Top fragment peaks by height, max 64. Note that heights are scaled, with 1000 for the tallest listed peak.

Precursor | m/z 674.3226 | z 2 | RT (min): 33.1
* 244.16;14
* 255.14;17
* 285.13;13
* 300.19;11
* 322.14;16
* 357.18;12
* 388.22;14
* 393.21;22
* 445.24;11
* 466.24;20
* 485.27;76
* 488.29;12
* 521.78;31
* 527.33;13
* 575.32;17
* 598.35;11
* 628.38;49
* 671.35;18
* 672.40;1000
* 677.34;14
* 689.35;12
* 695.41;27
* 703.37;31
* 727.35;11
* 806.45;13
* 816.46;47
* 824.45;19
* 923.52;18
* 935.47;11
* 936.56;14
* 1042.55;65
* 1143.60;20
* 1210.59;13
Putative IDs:
* HFNSGIAIDMDK, 0.90
Mods: none
Molecular formula: C58H90N16O19S
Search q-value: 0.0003
Ion assignments:
b(2)	285.13
b(7)	727.35
y(11)	1210.59

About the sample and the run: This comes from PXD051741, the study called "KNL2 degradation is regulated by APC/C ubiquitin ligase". The material is from Arabidopsis thaliana. The protein sample was treated with trypsin for digestion. Acquisition was done on maXis.